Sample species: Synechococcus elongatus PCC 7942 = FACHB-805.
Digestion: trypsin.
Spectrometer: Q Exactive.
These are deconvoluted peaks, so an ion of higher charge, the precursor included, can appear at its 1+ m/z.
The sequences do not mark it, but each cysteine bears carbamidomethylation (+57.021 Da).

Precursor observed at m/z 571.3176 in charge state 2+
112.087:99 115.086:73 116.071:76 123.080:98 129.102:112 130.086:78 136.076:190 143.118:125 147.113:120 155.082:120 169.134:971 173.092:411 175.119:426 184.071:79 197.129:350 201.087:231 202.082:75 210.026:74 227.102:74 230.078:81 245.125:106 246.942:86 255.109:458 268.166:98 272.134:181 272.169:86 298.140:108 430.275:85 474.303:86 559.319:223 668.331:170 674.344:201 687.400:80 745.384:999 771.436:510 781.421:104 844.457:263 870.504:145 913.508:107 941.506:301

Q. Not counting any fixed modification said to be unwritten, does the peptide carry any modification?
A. None to report.

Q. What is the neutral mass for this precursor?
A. In daltons, 1140.621, from (m/z − 1.00728) × 2.

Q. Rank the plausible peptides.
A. DRVPAELVSR 99%

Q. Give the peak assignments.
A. 175.119 = y1, 474.303 = y4, 771.436 = y7, 870.504 = y8, 272.134 = b2, 668.331 = b6, 781.421 = b7, 245.125 = y2-NH3, 255.109 = b2-NH3, 268.166 = int(VPA), 298.140 = int(PAE), 112.087 = Imm-R-NH3